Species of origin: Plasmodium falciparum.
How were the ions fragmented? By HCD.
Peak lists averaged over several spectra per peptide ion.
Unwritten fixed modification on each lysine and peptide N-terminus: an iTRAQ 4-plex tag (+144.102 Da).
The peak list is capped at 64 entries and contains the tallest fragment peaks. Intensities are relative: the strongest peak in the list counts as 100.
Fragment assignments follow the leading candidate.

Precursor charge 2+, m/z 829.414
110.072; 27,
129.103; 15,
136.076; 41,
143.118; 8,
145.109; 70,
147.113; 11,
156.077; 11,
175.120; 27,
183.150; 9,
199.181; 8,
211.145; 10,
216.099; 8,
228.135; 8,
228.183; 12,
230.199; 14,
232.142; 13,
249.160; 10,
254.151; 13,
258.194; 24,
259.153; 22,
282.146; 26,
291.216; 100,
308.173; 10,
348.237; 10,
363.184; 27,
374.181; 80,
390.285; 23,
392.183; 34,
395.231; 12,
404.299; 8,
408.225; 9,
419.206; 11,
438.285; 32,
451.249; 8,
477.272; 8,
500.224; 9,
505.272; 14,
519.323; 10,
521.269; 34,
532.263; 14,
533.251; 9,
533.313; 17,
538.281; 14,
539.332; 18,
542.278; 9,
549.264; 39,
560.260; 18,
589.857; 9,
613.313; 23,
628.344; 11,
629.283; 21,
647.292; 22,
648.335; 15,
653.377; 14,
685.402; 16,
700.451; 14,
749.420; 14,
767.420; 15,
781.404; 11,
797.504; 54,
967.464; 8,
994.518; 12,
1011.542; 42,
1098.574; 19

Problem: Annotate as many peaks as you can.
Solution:
- y1 +K, 291.216
- y2 +F, 438.285
- y3 +T, 539.332
- y4 +N, 653.377
- y5 +N, 767.420
- y7 +PF, 1011.542
- y8 +S, 1098.574
- b1 +N, 259.153
- b2 +D, 374.181
- b3 +W, 560.260
- b4 +S, 647.292
- y7-NH3, 994.518
- b4-H2O, 629.283
- a3, 532.263
- tag ion, 145.109

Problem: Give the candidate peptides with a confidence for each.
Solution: NDWSPFNNTFK
P(correct): 0.99
Other contenders: none in contention

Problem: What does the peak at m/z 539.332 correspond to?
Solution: Peak at m/z 539.332, assigned y3: the last 3 residues (TFK), charge 1+.

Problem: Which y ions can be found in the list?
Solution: y1, y2, y3, y4, y5, y7 and y8.

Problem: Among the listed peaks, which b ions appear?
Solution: b1, b2, b3 and b4.